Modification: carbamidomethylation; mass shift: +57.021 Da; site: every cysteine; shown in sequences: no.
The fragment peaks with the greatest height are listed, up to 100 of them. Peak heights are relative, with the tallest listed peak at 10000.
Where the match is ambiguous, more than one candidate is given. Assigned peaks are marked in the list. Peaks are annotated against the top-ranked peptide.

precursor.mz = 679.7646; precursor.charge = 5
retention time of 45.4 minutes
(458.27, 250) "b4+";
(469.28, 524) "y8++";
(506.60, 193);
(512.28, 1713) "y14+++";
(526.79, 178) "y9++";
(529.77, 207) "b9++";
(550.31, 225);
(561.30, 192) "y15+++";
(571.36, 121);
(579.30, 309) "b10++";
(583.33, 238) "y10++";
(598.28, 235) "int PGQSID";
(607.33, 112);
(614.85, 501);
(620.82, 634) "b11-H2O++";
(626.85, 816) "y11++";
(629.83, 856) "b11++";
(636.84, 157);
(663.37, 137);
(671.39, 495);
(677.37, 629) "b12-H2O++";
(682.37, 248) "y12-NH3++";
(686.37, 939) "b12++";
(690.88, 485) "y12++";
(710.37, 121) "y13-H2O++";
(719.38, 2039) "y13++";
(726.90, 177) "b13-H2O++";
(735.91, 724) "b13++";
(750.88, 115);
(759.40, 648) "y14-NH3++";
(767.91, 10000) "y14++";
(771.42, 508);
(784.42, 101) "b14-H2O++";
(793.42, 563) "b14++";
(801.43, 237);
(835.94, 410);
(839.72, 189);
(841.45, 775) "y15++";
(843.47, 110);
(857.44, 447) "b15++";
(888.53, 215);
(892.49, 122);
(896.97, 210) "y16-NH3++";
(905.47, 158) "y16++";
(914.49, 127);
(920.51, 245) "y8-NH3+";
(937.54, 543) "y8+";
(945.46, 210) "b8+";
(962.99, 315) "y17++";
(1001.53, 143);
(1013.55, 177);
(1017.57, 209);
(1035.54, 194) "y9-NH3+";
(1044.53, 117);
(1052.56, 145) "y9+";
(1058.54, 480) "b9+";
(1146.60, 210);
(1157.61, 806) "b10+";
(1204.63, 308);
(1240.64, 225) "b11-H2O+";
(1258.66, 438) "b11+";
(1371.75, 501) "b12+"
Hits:
- TDKIKDEDIVTLVDQFPGQSIDFFGALRAR	near certain
Elemental formula: C152H240N40O48; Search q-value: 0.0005; Order taken from the database: T1-I4, K5-D8, F23-R30

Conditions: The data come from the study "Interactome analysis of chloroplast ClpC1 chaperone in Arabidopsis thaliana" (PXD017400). Sampled organism(s): Arabidopsis thaliana. Proteins were proteolysed with trypsin. Spectra were acquired on Q Exactive.